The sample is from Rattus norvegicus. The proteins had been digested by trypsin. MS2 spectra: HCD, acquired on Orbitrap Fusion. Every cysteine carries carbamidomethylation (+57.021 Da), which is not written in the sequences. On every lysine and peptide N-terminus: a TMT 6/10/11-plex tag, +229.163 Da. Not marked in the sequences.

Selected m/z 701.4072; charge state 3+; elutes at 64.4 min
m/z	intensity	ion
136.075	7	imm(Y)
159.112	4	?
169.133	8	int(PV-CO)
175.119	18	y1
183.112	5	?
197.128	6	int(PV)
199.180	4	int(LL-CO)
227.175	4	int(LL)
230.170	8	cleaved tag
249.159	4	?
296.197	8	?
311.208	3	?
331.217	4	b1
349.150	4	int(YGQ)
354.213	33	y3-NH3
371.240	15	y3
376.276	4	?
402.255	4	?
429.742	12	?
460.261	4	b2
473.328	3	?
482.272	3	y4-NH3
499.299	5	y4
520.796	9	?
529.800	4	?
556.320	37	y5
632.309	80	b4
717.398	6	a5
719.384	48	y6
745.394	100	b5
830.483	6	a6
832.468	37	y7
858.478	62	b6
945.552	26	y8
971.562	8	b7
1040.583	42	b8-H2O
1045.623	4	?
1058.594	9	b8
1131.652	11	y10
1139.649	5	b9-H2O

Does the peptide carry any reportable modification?
No modification to report.

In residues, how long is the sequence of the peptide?
Number of residues: 17.

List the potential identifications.
TEGDLLLSVLLYGQPVR [confident]

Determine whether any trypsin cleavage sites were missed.
No.

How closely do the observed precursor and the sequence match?
Theory gives m/z 701.4068; the error is then +0.6 ppm.